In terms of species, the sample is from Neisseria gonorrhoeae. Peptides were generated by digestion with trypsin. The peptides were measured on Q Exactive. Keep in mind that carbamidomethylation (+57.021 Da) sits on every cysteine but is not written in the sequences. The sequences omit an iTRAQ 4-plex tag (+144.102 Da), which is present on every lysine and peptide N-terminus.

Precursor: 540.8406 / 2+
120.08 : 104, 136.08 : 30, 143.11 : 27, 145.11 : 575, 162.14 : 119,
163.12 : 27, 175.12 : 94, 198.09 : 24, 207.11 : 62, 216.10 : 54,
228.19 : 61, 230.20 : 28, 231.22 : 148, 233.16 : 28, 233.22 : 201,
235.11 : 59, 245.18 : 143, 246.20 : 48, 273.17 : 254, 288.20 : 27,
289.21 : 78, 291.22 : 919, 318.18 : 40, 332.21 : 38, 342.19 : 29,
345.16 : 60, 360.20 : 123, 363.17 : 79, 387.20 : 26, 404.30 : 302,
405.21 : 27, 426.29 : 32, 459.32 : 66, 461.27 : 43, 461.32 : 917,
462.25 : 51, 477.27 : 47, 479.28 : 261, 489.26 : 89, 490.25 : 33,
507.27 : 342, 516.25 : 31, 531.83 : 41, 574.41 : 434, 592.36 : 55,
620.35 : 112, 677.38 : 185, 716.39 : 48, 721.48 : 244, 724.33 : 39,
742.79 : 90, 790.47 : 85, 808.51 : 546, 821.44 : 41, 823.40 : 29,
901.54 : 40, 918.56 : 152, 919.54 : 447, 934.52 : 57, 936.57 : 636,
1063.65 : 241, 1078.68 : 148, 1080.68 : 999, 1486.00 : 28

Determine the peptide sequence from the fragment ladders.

Precursor (2+) at m/z 540.8406: neutral mass 1079.667 Da.

Here is the y series, read from the C-terminus and starting from water plus a proton (19.018):
y1 291.22: +272.20 = K(+144.10)
y2 404.30: +113.08 = L/I
y3 461.32: +57.02 = G
y4 574.41: +113.09 = L/I
y5 721.48: +147.07 = F
y6 808.51: +87.03 = S
From the end of the y ladder to the whole peptide (MH+): 272.16 = Q with the terminal +144.10

b ladder, starting at 1.007 for a proton, read from the N-terminus:
b1 273.17: +272.16 = Q with the terminal +144.10
b2 360.20: +87.03 = S
b3 507.27: +147.07 = F
b4 620.35: +113.08 = L/I
b5 677.38: +57.03 = G
b6 790.47: +113.09 = L/I
From the last b ion to the whole peptide (MH+ - H2O): 272.19 = K(+144.10)

The spectrum is assigned to QSFIGLK, calculated mass 1079.658 Da. Caveat: nothing in these steps tells L from I.

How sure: fairly confident, 90%
Fragment matches: 1080.68 (precursor+), 291.22 (y1+), 461.32 (y3+), 808.51 (y6+), 574.41 (y4+), 507.27 (b3+), 404.30 (y2+), 479.28 (a3+), 273.17 (b1+), 721.48 (y5+), 677.38 (b5+), 245.18 (a1+), 360.20 (b2+), 620.35 (b4+), 120.08 (imm F), 489.26 (b3-H2O+), 790.47 (b6+), 207.11 (internal-SF-CO), 235.11 (internal-SF), 592.36 (a4+), 531.83 (precursor-H2O++), 318.18 (internal-FIG), 332.21 (a2+), 490.25 (b3-NH3+), 342.19 (b2-H2O+)